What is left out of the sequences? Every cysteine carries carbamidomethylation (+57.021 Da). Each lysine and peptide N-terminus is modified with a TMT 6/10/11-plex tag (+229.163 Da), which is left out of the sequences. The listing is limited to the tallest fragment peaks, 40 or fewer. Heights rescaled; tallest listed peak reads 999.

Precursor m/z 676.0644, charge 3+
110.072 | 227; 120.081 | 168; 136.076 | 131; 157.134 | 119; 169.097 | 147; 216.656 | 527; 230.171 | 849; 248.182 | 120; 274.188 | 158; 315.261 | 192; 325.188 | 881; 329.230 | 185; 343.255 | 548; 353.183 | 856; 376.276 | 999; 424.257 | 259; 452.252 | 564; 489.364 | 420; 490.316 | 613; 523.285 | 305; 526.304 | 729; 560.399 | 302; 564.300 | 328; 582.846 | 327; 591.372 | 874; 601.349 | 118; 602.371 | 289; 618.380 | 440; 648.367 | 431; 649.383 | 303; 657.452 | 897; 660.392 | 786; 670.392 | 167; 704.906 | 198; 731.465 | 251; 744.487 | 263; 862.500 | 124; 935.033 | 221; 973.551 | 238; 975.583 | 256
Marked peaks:
376.276,y1
490.316,y2
618.380,y3
731.465,y4
862.500,y5
975.583,y6
526.304,b4++
582.846,b5++
648.367,b6++
704.906,b7++
601.349,y3-NH3
670.392,prec-NH3+++
136.076,immonium Y
230.171,tag ion
Peptide candidates:
1. KWYDLMIQNK | 99%
Calculated mass: 2025.1690 Da; Precursor mass error: +1.2 ppm; Share of listed intensity explained: 36%; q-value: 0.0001; Neutral mass: 2025.171 Da; Stretches of unproven order: K1-D4

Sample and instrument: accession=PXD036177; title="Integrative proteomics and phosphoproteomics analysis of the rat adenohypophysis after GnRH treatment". Sample species: Rattus norvegicus. The enzyme used for digestion was trypsin. The peptide ions were fragmented by HCD; the mass spectrometer was Q Exactive HF.